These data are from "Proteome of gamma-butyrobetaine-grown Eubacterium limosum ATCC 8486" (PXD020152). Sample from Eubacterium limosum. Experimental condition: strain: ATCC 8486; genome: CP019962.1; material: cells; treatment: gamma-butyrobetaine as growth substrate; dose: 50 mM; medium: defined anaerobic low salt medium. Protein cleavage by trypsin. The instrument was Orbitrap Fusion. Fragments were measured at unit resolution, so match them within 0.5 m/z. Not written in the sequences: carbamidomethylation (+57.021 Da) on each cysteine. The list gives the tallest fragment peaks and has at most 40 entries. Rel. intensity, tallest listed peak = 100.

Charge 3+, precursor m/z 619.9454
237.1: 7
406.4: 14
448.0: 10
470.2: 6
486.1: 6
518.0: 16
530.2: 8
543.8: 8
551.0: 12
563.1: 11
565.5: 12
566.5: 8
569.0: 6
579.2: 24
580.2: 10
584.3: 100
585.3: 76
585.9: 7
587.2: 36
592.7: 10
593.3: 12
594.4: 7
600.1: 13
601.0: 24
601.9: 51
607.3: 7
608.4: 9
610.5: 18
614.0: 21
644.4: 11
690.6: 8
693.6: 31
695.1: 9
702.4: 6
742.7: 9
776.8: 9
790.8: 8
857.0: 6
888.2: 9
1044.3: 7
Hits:
* VHVHPGIACGECAYCK, probability 99%
Theoretical neutral mass: 1856.8120 Da
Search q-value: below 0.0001
Peak annotations: 237.1 (b2); 406.4 (b8++); 470.2 (y3); 486.1 (b9++); 518.0 (b14+++); 579.2 (b11++); 587.2 (y15+++); 607.3 (y10-H2O++); 614.0 (precursor-H2O+++); 693.6 (y12++); 695.1 (b13++); 776.8 (b14++)